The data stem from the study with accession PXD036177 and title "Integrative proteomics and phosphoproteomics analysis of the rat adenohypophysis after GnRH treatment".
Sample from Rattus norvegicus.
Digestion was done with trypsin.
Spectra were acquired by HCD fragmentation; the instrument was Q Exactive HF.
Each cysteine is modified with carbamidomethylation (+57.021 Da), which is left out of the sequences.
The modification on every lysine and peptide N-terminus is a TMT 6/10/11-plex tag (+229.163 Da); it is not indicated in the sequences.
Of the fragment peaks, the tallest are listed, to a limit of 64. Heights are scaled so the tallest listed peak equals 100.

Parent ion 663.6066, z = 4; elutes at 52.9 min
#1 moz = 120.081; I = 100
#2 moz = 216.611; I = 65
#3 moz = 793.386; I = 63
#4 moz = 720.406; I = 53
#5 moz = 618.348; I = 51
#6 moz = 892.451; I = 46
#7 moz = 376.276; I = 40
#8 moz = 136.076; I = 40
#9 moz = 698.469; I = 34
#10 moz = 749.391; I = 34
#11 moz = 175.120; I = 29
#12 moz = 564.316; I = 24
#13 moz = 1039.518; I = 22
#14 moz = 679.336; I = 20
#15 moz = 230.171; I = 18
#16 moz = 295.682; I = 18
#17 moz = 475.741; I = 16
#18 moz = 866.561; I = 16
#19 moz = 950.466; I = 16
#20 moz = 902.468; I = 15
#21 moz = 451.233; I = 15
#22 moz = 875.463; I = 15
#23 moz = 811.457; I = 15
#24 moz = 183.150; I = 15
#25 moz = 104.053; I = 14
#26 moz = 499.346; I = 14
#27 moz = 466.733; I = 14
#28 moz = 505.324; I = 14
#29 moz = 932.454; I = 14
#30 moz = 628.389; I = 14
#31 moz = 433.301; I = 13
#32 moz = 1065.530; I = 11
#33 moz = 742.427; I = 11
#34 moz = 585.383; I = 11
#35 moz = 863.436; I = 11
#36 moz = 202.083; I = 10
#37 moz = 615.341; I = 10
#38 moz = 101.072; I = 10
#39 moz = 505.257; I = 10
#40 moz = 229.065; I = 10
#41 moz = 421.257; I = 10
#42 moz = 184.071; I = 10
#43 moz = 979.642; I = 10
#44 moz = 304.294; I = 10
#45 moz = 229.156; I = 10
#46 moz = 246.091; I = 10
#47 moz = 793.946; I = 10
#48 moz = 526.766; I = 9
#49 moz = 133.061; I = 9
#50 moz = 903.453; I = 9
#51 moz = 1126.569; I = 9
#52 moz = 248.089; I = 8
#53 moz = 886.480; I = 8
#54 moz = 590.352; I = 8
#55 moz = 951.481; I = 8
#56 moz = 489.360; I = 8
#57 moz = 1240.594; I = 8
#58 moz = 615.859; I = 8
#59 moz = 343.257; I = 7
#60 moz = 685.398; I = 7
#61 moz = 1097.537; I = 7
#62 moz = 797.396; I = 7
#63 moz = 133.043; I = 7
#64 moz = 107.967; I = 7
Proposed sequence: LGVENCYFPIFVSQGALEK + a sodium ion in place of a proton (+21.982 Da) (site open), fairly confident
Fragment assignments:
m/z 101.07: imm. Q
m/z 120.08: imm. F
m/z 133.04: imm. C(cam)
m/z 136.08: imm. Y
m/z 230.17: tag ion
m/z 343.26: b1
m/z 376.28: y1
m/z 499.35: b3
m/z 615.34: y9^2
m/z 628.39: b4
m/z 720.41: y11^2
m/z 742.43: b5
m/z 793.95: y12^2
m/z 875.46: y13^2
m/z 902.47: b6
m/z 1065.53: b7
m/z 1126.57: y17^2